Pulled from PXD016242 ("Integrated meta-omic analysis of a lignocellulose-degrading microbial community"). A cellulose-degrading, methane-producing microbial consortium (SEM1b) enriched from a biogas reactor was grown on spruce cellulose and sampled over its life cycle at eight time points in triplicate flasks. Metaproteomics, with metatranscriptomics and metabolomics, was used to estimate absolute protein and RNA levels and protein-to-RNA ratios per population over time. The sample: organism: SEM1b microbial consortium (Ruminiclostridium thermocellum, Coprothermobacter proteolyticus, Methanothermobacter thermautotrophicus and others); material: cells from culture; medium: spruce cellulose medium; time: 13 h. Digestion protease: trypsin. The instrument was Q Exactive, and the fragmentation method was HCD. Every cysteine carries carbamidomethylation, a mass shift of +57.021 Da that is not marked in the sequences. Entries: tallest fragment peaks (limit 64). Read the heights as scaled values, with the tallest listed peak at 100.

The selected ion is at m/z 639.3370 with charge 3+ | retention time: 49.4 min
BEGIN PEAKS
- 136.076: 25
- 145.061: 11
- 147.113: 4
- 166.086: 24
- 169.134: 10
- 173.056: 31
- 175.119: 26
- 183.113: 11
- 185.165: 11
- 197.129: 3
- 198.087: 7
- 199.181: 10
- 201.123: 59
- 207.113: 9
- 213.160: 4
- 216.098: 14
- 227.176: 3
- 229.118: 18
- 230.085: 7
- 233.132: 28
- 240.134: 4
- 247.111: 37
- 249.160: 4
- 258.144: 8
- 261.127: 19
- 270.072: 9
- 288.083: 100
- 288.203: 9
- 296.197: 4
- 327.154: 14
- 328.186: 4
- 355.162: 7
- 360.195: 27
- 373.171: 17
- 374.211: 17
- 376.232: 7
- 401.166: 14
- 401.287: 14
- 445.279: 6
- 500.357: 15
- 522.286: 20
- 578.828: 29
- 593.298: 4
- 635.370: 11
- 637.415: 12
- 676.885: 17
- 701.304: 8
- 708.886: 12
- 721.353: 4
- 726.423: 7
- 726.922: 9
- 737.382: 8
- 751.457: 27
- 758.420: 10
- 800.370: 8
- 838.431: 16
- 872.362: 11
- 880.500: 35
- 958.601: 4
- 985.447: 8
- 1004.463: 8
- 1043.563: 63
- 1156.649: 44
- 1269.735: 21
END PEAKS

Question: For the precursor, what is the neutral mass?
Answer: 1914.989 Da, calculated as (m/z − 1.00728) × 3.

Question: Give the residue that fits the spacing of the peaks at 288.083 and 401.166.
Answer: The difference is 113.083, which corresponds to leucine or isoleucine (L/I), residue mass 113.084.

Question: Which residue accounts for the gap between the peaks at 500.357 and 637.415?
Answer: The gap comes to 137.058. The residue that fits is histidine (H), residue mass 137.059.

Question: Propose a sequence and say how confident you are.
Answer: DGDIVM(+15.99)ILYENHVLLR, probability 99%

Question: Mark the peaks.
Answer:
136.076	immonium Y
145.061	a2+
173.056	b2+
175.119	y1+
185.165	internal-IV-CO
199.181	internal-IL-CO
201.123	internal-DI-CO
213.160	internal-IV
227.176	internal-IL
229.118	internal-DI
233.132	internal-M(+15.99)I-CO
247.111	internal-VM(+15.99)
261.127	internal-M(+15.99)I
270.072	b3-H2O+
288.083	b3+
288.203	y2+
328.186	internal-DIV
360.195	internal-IVM(+15.99)
373.171	a4+
374.211	internal-M(+15.99)IL
376.232	y6++
401.166	b4+
401.287	y3+
500.357	y4+
522.286	y8++
578.828	y9++
635.370	y10++
637.415	y5+
676.885	y11-CH4SO++
708.886	y11++
726.423	y12-CH4SO++
726.922	y12-CH4SO++ isotope
751.457	y6+
758.420	y12++
880.500	y7+
1043.563	y8+
1156.649	y9+
1269.735	y10+

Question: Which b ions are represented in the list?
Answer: b2, b3 and b4.

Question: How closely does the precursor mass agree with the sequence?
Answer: Referenced to the computed m/z of 639.3364, the error is +1.0 ppm.

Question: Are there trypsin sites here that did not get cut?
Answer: No missed cleavages.

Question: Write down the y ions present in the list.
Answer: y1, y2, y3, y4, y5, y6, y7, y8, y9, y10, y11 and y12.